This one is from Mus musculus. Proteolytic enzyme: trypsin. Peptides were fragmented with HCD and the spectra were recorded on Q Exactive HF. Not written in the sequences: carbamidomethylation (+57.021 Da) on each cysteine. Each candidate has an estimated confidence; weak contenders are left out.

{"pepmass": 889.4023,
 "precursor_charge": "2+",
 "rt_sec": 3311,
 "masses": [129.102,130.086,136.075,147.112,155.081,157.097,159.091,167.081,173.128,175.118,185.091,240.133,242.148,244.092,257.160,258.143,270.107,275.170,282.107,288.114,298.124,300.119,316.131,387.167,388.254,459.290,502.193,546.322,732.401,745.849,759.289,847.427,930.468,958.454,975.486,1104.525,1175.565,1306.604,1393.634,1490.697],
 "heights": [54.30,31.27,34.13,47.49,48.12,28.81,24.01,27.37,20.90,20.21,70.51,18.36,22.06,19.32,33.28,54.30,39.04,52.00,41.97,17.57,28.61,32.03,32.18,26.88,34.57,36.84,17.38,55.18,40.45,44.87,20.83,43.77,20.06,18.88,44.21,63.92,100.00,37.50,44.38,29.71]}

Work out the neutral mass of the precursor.
The expression (m/z − 1.00728) × 2 evaluates to 1776.790 Da.

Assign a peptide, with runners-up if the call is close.
1. ATDPSMAEQDWSAIQK (0.99)

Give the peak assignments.
y(1) at 147.11, y(2) at 275.17, y(3) at 388.25, y(4) at 459.29, y(5) at 546.32, y(6) at 732.40, y(7) at 847.43, y(8) at 975.49, y(9) at 1104.53, y(10) at 1175.57, y(11) at 1306.60, y(12) at 1393.63, y(13) at 1490.70, y(13)²⁺ at 745.85, b(3) at 288.11, y(1)-H2O at 129.10, y(1)-NH3 at 130.09, y(2)-H2O at 257.16, y(2)-NH3 at 258.14, y(8)-NH3 at 958.45, b(2)-H2O at 155.08, b(3)-H2O at 270.11, internal PS-CO at 157.10, internal PS-H2O at 167.08, internal PS at 185.09, internal IQ at 242.15, internal QD at 244.09, internal DPS-H2O at 282.11, internal DPS at 300.12, internal PSM at 316.13, internal PSMA at 387.17, immonium W at 159.09

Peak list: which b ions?
b3.

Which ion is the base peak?
The ion at m/z 1175.565 is y(10), corresponding to the last 10 residues (AEQDWSAIQK), charge 1+.

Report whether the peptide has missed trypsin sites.
No missed sites.